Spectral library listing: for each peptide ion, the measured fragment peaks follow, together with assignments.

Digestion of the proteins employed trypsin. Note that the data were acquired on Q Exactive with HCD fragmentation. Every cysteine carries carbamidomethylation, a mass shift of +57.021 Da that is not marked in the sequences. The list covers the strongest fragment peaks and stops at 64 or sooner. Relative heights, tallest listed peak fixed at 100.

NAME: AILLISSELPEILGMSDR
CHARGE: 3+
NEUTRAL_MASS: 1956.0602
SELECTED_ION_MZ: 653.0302
(136.076,19%); (147.113,7%); (157.133,29%) "a2"; (158.092,5%) "y1-NH3"
(173.128,5%) "int IS-CO"; (175.119,27%) "y1"; (185.128,34%) "b2"; (185.165,5%)
(199.107,10%) "int PE-CO"; (199.180,16%) "int IL-CO"; (201.123,14%) "int IS"; (204.134,4%)
(211.144,4%) "int LP"; (215.139,5%) "int EL-CO"; (217.082,5%) "int SE"; (227.102,34%) "int PE"
(227.175,14%) "int IL"; (228.134,4%); (229.118,10%); (243.133,7%) "int EL"
(253.191,5%); (286.103,11%) "int SSE-H2O"; (298.212,46%) "b3"; (300.155,5%)
(301.186,25%); (304.114,9%) "int SSE"; (312.191,4%); (340.186,18%) "int ELP"
(340.259,4%) "int ILL"; (342.202,5%); (355.070,4%); (360.151,5%) "y3-NH3"
(377.177,9%) "y3"; (383.301,6%) "a4"; (385.207,4%); (399.185,5%)
(411.296,28%) "b4"; (413.239,4%) "int EILG"; (417.196,8%) "int ISSE"; (453.270,4%) "int LPEI"
(484.276,4%); (498.330,4%); (508.219,11%) "y4"; (509.255,12%) "y9(2+)"
(512.271,5%); (524.380,7%) "b5"; (530.282,7%); (548.213,4%) "y5-NH3"
(565.239,100%) "y5"; (643.366,4%); (650.313,10%); (678.323,46%) "y6"
(696.391,6%); (714.405,5%); (721.350,5%); (791.407,21%) "y7"
(809.477,5%) "b8-H2O"; (822.394,8%); (827.485,7%) "b8"; (920.453,10%) "y8"
(940.570,6%) "b9"; (950.454,5%); (1017.502,54%) "y9"; (1433.688,7%) "y13"
Match probability: 0.99

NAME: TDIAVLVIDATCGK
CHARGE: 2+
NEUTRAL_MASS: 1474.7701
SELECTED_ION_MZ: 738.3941
(110.072,8%); (120.081,36%); (129.066,6%); (129.102,29%) "y1-H2O"
(133.043,5%) "immonium C(cam)"; (136.076,23%); (141.102,5%); (143.118,18%) "int AV-CO"
(147.113,10%) "y1"; (157.133,8%) "int IA-CO"; (171.076,11%); (171.113,28%) "int AV"
(175.119,11%); (185.128,26%) "int IA"; (185.165,18%) "int VL-CO"; (186.124,6%) "y2-H2O"
(189.087,16%) "a2"; (199.180,7%); (201.123,13%) "int DI-CO"; (204.134,19%) "y2"
(213.160,22%) "int VL"; (215.139,6%); (217.082,71%) "b2"; (229.118,13%) "int DI"
(239.175,9%); (244.165,6%); (270.108,7%) "int DAT-H2O"; (284.161,5%)
(284.197,29%) "int IAV"; (288.119,12%) "int DAT"; (298.139,5%); (300.155,21%) "int DIA"
(302.171,12%) "a3"; (312.155,10%) "b3-H2O"; (316.150,7%); (330.166,100%) "b3"
(355.197,5%); (364.165,56%) "y3"; (369.176,7%); (373.208,9%) "a4"
(383.192,16%) "b4-H2O"; (383.265,8%) "int AVLV"; (387.187,20%); (397.281,6%) "int IAVL"
(399.224,13%) "int DIAV"; (401.203,84%) "b4"; (429.234,8%); (455.248,5%)
(465.213,39%) "y4"; (472.277,13%) "a5"; (482.261,14%) "b5-H2O"; (500.272,42%) "b5"
(512.308,5%); (514.286,6%); (536.250,40%) "y5"; (595.345,8%) "b6-H2O"
(599.315,6%); (613.356,16%) "b6"; (651.276,50%) "y6"; (764.360,62%) "y7"
(863.428,69%) "y8"; (976.513,76%) "y9"; (1075.581,26%) "y10"; (1146.620,22%) "y11"
Match probability: 0.99

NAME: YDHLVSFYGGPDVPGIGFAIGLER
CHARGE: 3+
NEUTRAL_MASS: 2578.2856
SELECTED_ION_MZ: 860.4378
(185.165,8%) "int LV-CO"; (199.180,8%); (201.123,8%); (213.087,33%) "int PD"
(213.160,6%) "int LV"; (215.139,12%) "int LE-CO"; (227.103,9%); (227.175,7%)
(229.118,7%); (235.108,5%) "int SF"; (240.171,7%); (242.150,16%) "int AIG"
(243.134,15%) "int LE"; (268.166,12%) "int PGI"; (270.108,21%) "int GPD"; (274.187,9%)
(284.160,6%); (327.130,13%) "int GGPD"; (334.107,19%); (341.181,5%)
(350.101,10%); (390.026,6%); (416.157,16%) "b3"; (435.235,9%)
(474.267,12%) "y4"; (484.277,7%); (490.193,6%); (529.241,15%) "b4"
(550.264,6%); (565.322,24%) "y11(2+)"; (587.351,9%) "y5"; (615.310,12%)
(628.308,16%) "b5"; (658.389,12%) "y6"; (670.363,8%); (679.306,17%)
(714.375,8%); (778.373,11%); (805.458,8%) "y7"; (827.462,8%)
(844.398,10%) "b7-H2O"; (862.408,7%) "b7"; (862.479,38%) "y8"; (891.459,6%)
(942.489,12%); (958.517,6%); (975.564,6%) "y9"; (991.013,8%)
(1006.488,16%); (1025.460,8%); (1026.476,8%); (1032.586,16%) "y10"
(1082.497,7%) "b9"; (1099.588,8%); (1119.576,8%); (1129.637,100%) "y11"
(1139.517,11%) "b10"; (1153.624,6%); (1269.695,6%); (1351.594,13%) "b12"
(1394.756,10%); (1395.758,10%); (1450.661,10%) "b13"; (1458.749,11%)
Match probability: 0.99

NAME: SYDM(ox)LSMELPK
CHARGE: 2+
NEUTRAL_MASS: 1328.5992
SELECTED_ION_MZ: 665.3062
(101.071,2%); (104.053,4%) "immonium M"; (110.071,12%); (119.082,8%)
(120.081,8%); (129.102,14%) "y1-H2O"; (130.086,7%) "y1-NH3"; (136.075,29%) "immonium Y"
(147.113,14%) "y1"; (160.075,3%); (166.097,2%); (171.076,3%)
(175.119,5%); (178.086,7%); (182.045,7%); (185.165,4%)
(195.076,3%); (199.071,3%); (199.180,9%); (200.139,5%)
(201.123,3%) "int LS"; (207.113,3%); (213.159,3%); (219.079,4%) "int SM"
(223.107,100%) "a2"; (226.154,9%) "y2-H2O"; (227.175,4%); (228.134,3%)
(230.113,9%); (239.113,4%); (244.165,54%) "y2"; (246.043,2%)
(251.102,16%) "b2"; (263.069,11%) "int DM(ox)"; (279.097,6%) "int YD"; (341.218,3%)
(348.121,6%) "b3-H2O"; (357.248,9%) "y3"; (364.117,3%); (366.129,26%) "b3"
(373.207,9%); (376.152,3%) "int DM(ox)L"; (461.206,4%) "int LSME"; (486.291,3%) "y4"
(488.233,2%); (508.260,2%); (513.164,3%) "b4"; (617.325,3%) "y5"
(633.309,3%) "precursor-CH4SO(2+)"; (656.361,3%); (661.349,2%); (675.339,2%)
(704.363,11%) "y6"; (720.359,5%); (790.393,2%); (817.450,6%) "y7"
(833.442,3%); (877.423,6%); (900.482,4%) "y8-CH4SO"; (964.483,3%) "y8"
(1015.510,8%) "y9-CH4SO"; (1079.509,7%) "y9"; (1100.575,2%); (1104.554,3%)
Match probability: 0.98

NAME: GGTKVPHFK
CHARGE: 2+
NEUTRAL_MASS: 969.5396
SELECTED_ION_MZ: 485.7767
(70.066,11%) "immonium P"; (72.081,14%) "immonium V"; (74.061,12%) "immonium T"; (84.045,6%)
(84.081,47%) "immonium K-NH3"; (86.097,36%); (87.056,5%) "a2"; (92.138,5%)
(101.108,4%) "immonium K"; (102.055,4%); (110.071,22%) "immonium H"; (115.050,4%) "b2"
(115.087,6%); (120.081,26%) "immonium F"; (129.102,100%) "y1-H2O"; (130.086,20%) "y1-NH3"
(136.076,8%); (143.118,11%); (145.097,4%); (147.113,35%) "y1"
(152.071,3%); (166.061,4%); (170.092,7%); (173.092,4%)
(175.119,6%); (183.149,5%); (187.144,6%); (201.123,14%)
(212.139,8%) "int TK-H2O"; (215.139,4%); (216.098,3%) "b3"; (229.118,6%)
(230.150,8%) "int TK"; (235.119,23%) "int PH"; (268.166,3%); (276.170,4%) "y2-H2O"
(285.134,3%) "int HF"; (293.159,4%); (294.181,29%) "y2"; (316.187,3%)
(325.193,12%); (326.181,10%) "b4-H2O"; (339.190,13%) "b7(2+)"; (373.209,4%)
(382.187,3%) "int PHF"; (397.703,4%); (406.708,6%); (412.724,3%) "b8(2+)"
(421.730,3%); (425.251,10%) "b5-H2O"; (428.755,5%) "y7(2+)"; (431.240,9%) "y3"
(443.261,13%) "b5"; (476.771,8%) "precursor-H2O(2+)"; (510.283,3%) "y4-H2O"; (528.293,29%) "y4"
(585.310,12%); (627.361,14%) "y5"; (649.377,4%) "a7"; (659.364,5%) "b7-H2O"
(677.372,8%) "b7"; (686.358,5%); (742.443,3%); (755.453,4%) "y6"
Match probability: 0.99

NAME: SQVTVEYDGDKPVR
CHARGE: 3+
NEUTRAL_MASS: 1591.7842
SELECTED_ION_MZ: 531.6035
(115.087,4%); (128.107,5%); (129.102,12%); (136.076,9%) "immonium Y"
(143.081,8%); (143.118,4%); (147.113,3%); (155.118,3%)
(164.034,7%); (171.076,2%); (173.128,57%) "int VT-CO"; (175.119,11%) "y1"
(181.061,27%); (183.113,15%) "int VT-H2O"; (187.144,3%); (188.103,6%) "a2"
(197.129,2%) "int PV"; (198.087,4%) "b2-H2O"; (199.071,12%) "b2-NH3"; (201.123,43%) "int VT"
(215.139,2%); (216.098,100%) "b2"; (229.118,11%) "int VE"; (247.107,3%)
(248.160,4%); (265.118,6%); (270.144,3%); (272.124,7%)
(275.103,3%); (282.181,11%); (312.155,6%) "int TVE-H2O"; (315.166,7%) "b3"
(330.166,8%) "int TVE"; (336.195,9%) "y6(2+)"; (371.240,21%) "y3"; (390.129,3%)
(393.709,5%) "y7(2+)"; (411.224,2%); (429.235,4%) "int VTVE"; (464.236,2%)
(475.241,17%) "y8(2+)"; (496.588,3%); (499.335,34%) "y4"; (539.762,20%) "y9(2+)"
(565.283,7%); (571.330,3%); (589.296,15%) "y10(2+)"; (596.279,3%)
(614.362,3%) "y5"; (630.814,2%) "y11-H2O(2+)"; (639.820,18%) "y11(2+)"; (671.383,23%) "y6"
(678.367,10%); (689.354,11%) "y12(2+)"; (744.870,2%) "y13-NH3(2+)"; (745.368,3%) "y13-NH3(2+) M+1"
(786.410,25%) "y7"; (791.450,5%); (920.494,3%); (931.465,2%) "y8-H2O"
(949.473,33%) "y8"; (1060.507,6%) "y9-H2O"; (1078.516,37%) "y9"; (1177.585,10%) "y10"
Match probability: 0.99